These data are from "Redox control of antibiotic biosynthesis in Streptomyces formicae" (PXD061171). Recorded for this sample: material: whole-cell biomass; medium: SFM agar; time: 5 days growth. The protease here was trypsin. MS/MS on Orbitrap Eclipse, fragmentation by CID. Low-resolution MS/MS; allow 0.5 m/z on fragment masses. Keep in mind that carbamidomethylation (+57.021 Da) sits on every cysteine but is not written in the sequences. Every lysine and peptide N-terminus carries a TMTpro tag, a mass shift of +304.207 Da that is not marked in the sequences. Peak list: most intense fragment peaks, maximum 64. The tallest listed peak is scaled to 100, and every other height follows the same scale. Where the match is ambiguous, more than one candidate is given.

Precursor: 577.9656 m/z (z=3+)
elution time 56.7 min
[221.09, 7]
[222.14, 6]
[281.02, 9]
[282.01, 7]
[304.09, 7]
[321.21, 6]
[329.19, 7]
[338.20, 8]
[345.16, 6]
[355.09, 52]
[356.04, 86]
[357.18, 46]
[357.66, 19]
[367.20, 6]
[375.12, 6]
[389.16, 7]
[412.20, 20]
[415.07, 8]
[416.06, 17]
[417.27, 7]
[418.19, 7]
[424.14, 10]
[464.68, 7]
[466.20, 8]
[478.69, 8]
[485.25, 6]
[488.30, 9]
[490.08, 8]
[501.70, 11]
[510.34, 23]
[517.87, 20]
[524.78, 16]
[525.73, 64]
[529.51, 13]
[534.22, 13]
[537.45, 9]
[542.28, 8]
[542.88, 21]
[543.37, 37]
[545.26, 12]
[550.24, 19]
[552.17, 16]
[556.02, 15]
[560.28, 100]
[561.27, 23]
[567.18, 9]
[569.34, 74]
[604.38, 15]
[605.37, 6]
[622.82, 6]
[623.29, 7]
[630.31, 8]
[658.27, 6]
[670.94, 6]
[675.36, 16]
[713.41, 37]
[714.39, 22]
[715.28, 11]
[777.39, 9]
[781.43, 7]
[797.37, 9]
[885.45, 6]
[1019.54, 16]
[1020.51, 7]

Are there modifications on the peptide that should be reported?
No modifications to list.

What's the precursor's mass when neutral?
Result 1730.875 Da; calc: (m/z − 1.00728) × 3.

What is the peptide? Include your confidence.
EGLAGDGDPGAAIER - 0.99

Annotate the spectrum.
304.09 y2
357.66 y7^2+
488.30 y4
510.34 b8^2+
529.51 y11^2+
542.28 y5-NH3
604.38 b3
605.37 b3 13C
622.82 b11^2+
675.36 b4
713.41 y7
885.45 y9
1019.54 b8
1020.51 b8 13C

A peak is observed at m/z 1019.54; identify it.
At m/z 1019.54 the ion is b8, which denotes the first 8 residues (EGLAGDGD), charge 1+.

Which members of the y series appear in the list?
y2, y4, y7, y9 and y11.